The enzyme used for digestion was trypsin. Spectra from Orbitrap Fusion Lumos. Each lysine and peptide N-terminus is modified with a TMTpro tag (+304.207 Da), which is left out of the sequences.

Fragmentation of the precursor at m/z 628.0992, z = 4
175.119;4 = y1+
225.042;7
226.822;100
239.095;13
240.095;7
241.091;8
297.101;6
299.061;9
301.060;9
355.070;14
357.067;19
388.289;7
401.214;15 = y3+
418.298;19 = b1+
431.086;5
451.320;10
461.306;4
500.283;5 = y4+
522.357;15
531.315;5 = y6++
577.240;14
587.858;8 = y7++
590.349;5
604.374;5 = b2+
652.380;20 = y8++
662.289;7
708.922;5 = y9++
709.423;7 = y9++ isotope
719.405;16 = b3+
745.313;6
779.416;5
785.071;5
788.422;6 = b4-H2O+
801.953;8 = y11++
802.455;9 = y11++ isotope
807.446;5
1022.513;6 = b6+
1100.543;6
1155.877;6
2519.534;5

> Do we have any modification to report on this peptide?
No, none.

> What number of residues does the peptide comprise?
16 amino acid residues.

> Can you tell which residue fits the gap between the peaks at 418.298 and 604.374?
The two peaks differ by 186.076; this matches tryptophan (W), residue mass 186.079.

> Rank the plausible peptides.
IWDSTDALELKEVPER (0.99)